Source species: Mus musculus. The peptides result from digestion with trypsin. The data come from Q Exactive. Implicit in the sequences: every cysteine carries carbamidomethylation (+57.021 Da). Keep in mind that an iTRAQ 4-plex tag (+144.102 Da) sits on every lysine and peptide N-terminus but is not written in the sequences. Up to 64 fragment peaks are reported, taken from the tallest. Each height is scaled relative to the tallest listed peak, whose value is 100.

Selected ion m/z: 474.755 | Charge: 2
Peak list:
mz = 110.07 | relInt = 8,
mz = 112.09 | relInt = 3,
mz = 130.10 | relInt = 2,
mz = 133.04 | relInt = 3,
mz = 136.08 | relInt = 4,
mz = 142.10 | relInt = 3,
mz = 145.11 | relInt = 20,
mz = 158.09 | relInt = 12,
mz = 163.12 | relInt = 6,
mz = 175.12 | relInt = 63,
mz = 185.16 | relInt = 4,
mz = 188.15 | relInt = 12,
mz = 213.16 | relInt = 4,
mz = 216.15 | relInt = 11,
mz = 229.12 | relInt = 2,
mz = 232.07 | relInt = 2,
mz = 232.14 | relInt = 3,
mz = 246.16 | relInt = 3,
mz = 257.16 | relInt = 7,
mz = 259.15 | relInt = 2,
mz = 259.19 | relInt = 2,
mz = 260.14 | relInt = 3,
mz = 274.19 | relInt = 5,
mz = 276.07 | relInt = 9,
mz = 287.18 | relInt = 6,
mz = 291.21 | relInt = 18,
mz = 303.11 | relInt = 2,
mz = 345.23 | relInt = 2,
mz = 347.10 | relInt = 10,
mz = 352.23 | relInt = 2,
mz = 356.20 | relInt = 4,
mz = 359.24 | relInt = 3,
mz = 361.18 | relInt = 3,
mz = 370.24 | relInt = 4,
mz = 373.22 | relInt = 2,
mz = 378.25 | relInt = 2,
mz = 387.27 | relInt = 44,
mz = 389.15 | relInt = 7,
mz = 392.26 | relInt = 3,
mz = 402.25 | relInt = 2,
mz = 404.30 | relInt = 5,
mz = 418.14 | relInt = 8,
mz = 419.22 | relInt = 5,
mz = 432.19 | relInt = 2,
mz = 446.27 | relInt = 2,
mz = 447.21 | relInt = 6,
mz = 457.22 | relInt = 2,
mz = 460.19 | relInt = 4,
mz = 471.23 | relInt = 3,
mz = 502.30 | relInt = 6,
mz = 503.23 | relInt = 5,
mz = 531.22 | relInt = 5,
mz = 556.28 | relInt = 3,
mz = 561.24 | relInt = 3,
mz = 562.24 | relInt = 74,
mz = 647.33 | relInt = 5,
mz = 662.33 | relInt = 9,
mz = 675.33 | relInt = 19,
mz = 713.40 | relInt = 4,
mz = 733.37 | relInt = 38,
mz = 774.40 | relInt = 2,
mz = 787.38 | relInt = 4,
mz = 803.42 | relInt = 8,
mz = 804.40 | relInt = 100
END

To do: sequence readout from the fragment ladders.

The 2+ precursor ion, m/z 474.755, has neutral mass 947.495 Da.

y ions: C-terminus first, starting mass water plus a proton (19.018):
y1 175.12: +156.10 = R
y2 274.19: +99.07 = V
y3 387.27: +113.08 = L/I
y4 502.30: +115.03 = D
y5 662.33: +160.03 = C(+57.02)
y6 733.37: +71.04 = A
End of the y ladder to MH+: 215.13 = A with the terminal +144.10

The b ladder begins at 1.007 (a proton) and is read from the N-terminus:
b1 216.15: +215.14 = A with the terminal +144.10
b2 287.18: +71.03 = A
b3 447.21: +160.03 = C(+57.02)
b4 562.24: +115.03 = D
b5 675.33: +113.09 = L/I
b6 774.40: +99.07 = V
From the last b ion to the whole peptide (MH+ - H2O): 156.09 = R

The peptide matched here is AACDLVR; its mass is calculated as 947.498 Da. The ladders do not distinguish L from I.

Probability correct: 99%
Assigned peaks: 112.09 = imm(R-17) | 133.04 = imm(C(cam)) | 145.11 = whole tag | 158.09 = y1-17 | 175.12 = y1 | 185.16 = LV-28 internal | 188.15 = a1 | 213.16 = LV internal | 216.15 = b1 | 229.12 = DL internal | 232.07 = AC internal | 257.16 = y2-17 | 259.19 = a2 | 274.19 = y2 | 276.07 = CD internal | 287.18 = b2 | 347.10 = ACD internal | 370.24 = y3-17 | 387.27 = y3 | 389.15 = CDL internal | 419.22 = a3 | 447.21 = b3 | 460.19 = ACDL internal | 502.30 = y4 | 562.24 = b4 | 647.33 = a5 | 662.33 = y5 | 675.33 = b5 | 733.37 = y6 | 774.40 = b6